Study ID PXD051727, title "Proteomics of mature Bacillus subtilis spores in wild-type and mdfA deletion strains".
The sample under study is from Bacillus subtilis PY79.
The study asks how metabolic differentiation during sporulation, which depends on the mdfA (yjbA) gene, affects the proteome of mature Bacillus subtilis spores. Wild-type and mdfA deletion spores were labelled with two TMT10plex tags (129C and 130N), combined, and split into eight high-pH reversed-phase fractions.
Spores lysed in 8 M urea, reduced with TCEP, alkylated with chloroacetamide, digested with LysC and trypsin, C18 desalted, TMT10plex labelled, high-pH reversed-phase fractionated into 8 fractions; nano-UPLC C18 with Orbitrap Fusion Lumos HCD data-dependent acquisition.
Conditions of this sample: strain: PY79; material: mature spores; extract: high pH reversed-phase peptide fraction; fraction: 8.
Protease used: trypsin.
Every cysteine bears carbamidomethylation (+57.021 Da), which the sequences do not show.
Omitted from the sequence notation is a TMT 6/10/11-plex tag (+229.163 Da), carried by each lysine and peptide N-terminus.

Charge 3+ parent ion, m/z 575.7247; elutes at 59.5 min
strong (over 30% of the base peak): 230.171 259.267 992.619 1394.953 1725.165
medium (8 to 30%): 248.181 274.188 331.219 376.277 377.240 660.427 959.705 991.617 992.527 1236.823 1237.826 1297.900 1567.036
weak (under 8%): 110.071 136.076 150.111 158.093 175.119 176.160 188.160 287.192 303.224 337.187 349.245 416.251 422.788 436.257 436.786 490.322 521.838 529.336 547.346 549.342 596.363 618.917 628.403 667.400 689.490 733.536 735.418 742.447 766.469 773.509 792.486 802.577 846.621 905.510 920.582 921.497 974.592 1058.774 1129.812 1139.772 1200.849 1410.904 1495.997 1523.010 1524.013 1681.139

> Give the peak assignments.
y1 +K 376.28
y2 +K 733.54
y3 +L 846.62
y4 +L 959.71
y5 +V 1058.77
y6 +A 1129.81
y7 +A 1200.85
y8 +P 1297.90
y9 +P 1394.95
b1 +T 331.22
b4 +PPA 596.36
b5 +A 667.40
b6 +V 766.47
a1 303.22
precursor 1725.17
PPAA internal 337.19
PPAAV internal 436.26
PPAAVL internal 549.34
whole tag 230.17

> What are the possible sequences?
TPPAAVLLKK [firm]
Probable second peptide in the scan: WLVNYAR [z=2] - y1 175.12, b2 529.34, b3 628.40, y6 735.42, b4 742.45, b5 905.51